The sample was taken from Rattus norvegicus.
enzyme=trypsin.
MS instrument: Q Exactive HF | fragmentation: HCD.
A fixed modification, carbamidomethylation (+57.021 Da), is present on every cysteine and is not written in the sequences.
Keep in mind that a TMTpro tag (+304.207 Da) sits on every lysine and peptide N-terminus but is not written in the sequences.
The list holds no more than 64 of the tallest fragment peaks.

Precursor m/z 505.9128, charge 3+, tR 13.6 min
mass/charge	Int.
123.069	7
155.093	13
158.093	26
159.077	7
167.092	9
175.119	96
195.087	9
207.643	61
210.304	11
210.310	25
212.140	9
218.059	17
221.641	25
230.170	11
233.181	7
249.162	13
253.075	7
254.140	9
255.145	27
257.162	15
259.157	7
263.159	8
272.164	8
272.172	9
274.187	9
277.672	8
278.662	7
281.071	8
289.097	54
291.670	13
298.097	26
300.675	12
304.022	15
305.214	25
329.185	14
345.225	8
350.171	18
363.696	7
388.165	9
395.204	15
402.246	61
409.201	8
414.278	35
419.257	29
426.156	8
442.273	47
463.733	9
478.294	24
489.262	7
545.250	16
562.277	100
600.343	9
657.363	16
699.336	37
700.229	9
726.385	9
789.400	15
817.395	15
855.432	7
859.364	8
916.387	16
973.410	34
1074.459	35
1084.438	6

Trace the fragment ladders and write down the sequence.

The neutral mass of the precursor (m/z 505.9128, 3+) is 1514.717 Da.

From the C-terminus, the y series, with water plus one proton (19.018) as its origin:
y1 175.119: +156.101 = R
y2 274.187: +99.068 = V
y3 345.225: +71.038 = A
y4 402.246: +57.021 = G
y5 562.277: +160.031 = C(+57.02)
y6 699.336: +137.059 = H
y7 859.364: +160.028 = C(+57.02)
y8 916.387: +57.023 = G
y9 973.410: +57.023 = G
y10 1074.459: +101.049 = T
End of the y ladder to MH+: 441.26 = H with the terminal +304.21

b-ion ladder, read starting at the N-terminus, from a single proton (1.007):
b1 442.273: +441.266 = H with the terminal +304.21
b3 600.343: +158.070 = a gap that could be A + S, or G + T
b4 657.363: +57.020 = G
b5 817.395: +160.032 = C(+57.02)

The peptide assignment is HTGGCHCGAVR, for which the calculated mass is 1514.716 Da.

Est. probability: 0.99
Ions assigned:
mz,ion
562.277,y5
175.119,y1
402.246,y4
289.097,internal CGA
442.273,b1
699.336,y6
414.278,a1
1074.459,y10
973.410,y9
158.093,y1-NH3
298.097,internal CH
221.641,b1 2+
305.214,tag ion
350.171,y6 2+
218.059,internal GC
657.363,b4
916.387,y8
545.250,y5-NH3
789.400,a5
257.162,y2-NH3
817.395,b5
329.185,b4 2+
291.670,b3-H2O 2+
300.675,b3 2+
600.343,b3
274.187,y2
388.165,internal CGAV
272.164,b2 2+
426.156,internal HCGA
263.159,b2-H2O 2+
859.364,y7
409.201,b5 2+
345.225,y3
159.077,internal TG